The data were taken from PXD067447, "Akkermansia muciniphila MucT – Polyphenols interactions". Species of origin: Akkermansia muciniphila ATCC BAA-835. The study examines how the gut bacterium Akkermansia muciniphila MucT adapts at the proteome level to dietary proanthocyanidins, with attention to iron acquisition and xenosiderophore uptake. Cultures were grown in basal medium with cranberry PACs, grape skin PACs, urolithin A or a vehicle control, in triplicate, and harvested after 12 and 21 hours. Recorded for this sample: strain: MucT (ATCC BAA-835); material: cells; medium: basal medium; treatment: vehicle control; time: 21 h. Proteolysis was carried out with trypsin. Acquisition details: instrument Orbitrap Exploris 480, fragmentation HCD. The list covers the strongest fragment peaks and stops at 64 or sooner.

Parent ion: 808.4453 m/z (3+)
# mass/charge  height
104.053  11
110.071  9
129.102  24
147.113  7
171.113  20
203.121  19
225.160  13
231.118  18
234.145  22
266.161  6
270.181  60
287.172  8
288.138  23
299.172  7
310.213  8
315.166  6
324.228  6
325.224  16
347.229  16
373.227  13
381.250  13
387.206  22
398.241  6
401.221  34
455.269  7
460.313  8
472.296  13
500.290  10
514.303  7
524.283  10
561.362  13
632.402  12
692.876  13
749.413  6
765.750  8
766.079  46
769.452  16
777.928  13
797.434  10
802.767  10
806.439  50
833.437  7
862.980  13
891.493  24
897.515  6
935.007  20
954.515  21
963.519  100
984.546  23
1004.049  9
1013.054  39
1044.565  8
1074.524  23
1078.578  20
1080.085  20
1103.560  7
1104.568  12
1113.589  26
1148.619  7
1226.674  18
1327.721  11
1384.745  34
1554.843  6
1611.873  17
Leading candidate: KHAEEALAAVLESIKEGVKESGK
Match probability: 0.60
Observed mass: 2422.314 Da
Ion assignments: [(110.071, "immonium H"), (129.102, "y1-H2O+"), (147.113, "y1+"), (266.161, "b2+"), (765.750, "y22+++"), (802.767, "prec-NH3+++"), (833.437, "y8+")]